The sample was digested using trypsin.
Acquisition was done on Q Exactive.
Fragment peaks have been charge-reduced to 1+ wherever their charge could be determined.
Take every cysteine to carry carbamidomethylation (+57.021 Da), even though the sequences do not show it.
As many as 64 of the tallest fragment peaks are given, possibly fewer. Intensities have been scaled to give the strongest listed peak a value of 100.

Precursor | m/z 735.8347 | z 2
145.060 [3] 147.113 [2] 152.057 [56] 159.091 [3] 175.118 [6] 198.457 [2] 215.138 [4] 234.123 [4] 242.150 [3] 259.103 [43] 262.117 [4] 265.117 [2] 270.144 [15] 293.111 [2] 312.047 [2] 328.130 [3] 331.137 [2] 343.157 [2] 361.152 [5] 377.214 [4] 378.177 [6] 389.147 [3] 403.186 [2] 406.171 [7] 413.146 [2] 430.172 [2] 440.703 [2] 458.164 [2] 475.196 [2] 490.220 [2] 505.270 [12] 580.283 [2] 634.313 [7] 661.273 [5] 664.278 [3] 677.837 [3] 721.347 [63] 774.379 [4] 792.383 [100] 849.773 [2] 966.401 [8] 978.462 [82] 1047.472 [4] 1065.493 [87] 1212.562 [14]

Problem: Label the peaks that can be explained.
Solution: 175.118 -> y1 +R, 377.214 -> y3 +TT, 505.270 -> y4 +Q, 634.313 -> y5 +E, 721.347 -> y6 +S, 792.383 -> y7 +A, 978.462 -> y8 +W, 1065.493 -> y9 +S, 1212.562 -> y10 +F, 145.060 -> b2 +SG, 259.103 -> b3 +N, 406.171 -> b4 +F, 966.401 -> b9, 774.379 -> y7-18, 389.147 -> b4-17, 475.196 -> b5-18, 661.273 -> b6-18, 378.177 -> a4, 234.123 -> internal NF-28, 262.117 -> internal NF, 159.091 -> Imm-W

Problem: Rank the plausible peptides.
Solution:
* SGNFSWASEQTTR, probability 0.99